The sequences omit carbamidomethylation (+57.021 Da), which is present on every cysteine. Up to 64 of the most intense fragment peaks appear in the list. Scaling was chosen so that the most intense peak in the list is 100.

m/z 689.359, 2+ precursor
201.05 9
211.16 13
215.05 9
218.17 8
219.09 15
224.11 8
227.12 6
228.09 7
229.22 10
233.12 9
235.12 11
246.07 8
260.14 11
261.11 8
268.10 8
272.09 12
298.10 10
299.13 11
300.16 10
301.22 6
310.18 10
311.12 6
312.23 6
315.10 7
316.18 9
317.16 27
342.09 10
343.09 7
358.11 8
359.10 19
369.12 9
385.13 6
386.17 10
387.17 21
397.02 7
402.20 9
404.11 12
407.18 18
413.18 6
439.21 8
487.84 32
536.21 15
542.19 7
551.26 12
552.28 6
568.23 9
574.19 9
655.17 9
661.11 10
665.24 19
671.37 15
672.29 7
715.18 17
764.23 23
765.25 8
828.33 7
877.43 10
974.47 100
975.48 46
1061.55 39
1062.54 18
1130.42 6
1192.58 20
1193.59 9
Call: ANMSPIVEEFLK, 99%
Modifications: none; Backbone bonds with an ion: 9 of 11; Protein match: Extracellular matrix regulatory protein B (remB, P37525); Location: 24-35; Protein's organism: Bacillus subtilis
Peak assignments: 260.14 -> y2, 299.13 -> b3-H2O, 317.16 -> b3, 386.17 -> b4-H2O, 404.11 -> b4, 407.18 -> y3, 439.21 -> y7^2+, 487.84 -> y8^2+, 536.21 -> y4, 665.24 -> y5, 764.23 -> y6, 765.25 -> y6 iso1, 877.43 -> y7, 974.47 -> y8, 975.48 -> y8 iso1, 1061.55 -> y9, 1062.54 -> y9 iso1, 1192.58 -> y10, 1193.59 -> y10 iso1

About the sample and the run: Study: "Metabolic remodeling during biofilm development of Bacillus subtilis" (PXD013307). The sample is from Bacillus subtilis subsp. subtilis NCIB 3610 = ATCC 6051 = DSM 10. Experimental condition: strain: NCIB 3610; material: pellicle biofilm cells; time: 28 h. Digest: trypsin. These are HCD spectra. Expect fragment mass errors of up to 0.5 m/z.